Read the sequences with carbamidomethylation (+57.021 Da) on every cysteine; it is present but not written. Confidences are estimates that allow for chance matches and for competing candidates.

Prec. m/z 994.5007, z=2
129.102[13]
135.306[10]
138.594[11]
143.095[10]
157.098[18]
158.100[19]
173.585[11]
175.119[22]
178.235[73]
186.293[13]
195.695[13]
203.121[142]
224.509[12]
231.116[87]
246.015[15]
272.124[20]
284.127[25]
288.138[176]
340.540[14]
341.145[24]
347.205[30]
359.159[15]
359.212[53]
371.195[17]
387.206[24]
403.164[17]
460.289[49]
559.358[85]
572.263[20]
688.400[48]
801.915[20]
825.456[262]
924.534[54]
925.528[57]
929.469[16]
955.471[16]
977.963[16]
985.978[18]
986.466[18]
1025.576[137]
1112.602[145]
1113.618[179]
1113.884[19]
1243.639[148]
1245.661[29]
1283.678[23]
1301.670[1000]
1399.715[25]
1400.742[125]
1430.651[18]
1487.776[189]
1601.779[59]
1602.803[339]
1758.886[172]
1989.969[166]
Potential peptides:
* MVGVDSVGMSTVHEVITAR (99%)
Modifications: none; Calculated monoisotopic mass: 1986.9867 Da; Error: +0.1 ppm; Share of listed intensity explained: 37%; Bonds covered: 13 of 18; Source protein: Purine nucleoside phosphorylase (LOC113496055, A0A7E5VS26); Residues: 252-270; Species: Trichoplusia ni; Stretches of unproven order: M1-V2, D5-G8, T17-A18
Explained peaks: {"175.119": "y1", "203.121": "a2", "231.116": "b2", "272.124": "int(GVD)", "288.138": "b3", "347.205": "y3", "359.159": "int(GVDS)", "359.212": "a4", "371.195": "int(VGVD)", "387.206": "b4", "460.289": "y4", "559.358": "y5", "688.400": "y6", "825.456": "y7", "924.534": "y8", "985.978": "precursor-NH3 2+", "1025.576": "y9", "1112.602": "y10", "1243.639": "y11", "1601.779": "y15"}

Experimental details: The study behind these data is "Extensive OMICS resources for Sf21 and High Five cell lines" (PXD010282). Organisms in this study: Spodoptera frugiperda and Trichoplusia ni. Experimental condition: strain: High Five; material: cells; extract: tryptic peptides, high pH reversed-phase prefractionated; method: MaxQuant Andromeda peak list, HCD FTMS. Cleavage enzyme: trypsin. The peak lists were processed by MaxQuant, which moves fragments of known charge to their 1+ m/z.